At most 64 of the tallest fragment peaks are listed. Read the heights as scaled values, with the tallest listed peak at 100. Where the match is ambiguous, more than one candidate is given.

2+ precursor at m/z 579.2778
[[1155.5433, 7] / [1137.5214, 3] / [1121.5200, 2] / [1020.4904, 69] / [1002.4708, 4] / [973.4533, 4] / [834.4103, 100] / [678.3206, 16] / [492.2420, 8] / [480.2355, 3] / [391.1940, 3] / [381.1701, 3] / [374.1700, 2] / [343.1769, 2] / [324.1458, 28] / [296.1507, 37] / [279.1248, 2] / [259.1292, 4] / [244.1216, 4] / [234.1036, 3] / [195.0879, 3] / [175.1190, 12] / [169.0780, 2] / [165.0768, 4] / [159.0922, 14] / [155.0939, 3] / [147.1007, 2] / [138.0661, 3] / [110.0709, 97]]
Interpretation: HWGVWTSER - confident
Chemical formula: C53H72N16O14 | Precursor error: -0.3 ppm | Bond coverage: 7 of 8 | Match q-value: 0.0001
Ions assigned:
ion	m/z
y1	175.1190
y3	391.1940
y4	492.2420
y5	678.3206
y7	834.4103
y8	1020.4904
b2	324.1458
b3	381.1701
b4	480.2355
y3-NH3	374.1700
y8-H2O	1002.4708
a2	296.1507
internal WGV	343.1769
imm(H)	110.0709
imm(W)	159.0922

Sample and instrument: Digestion was done with trypsin.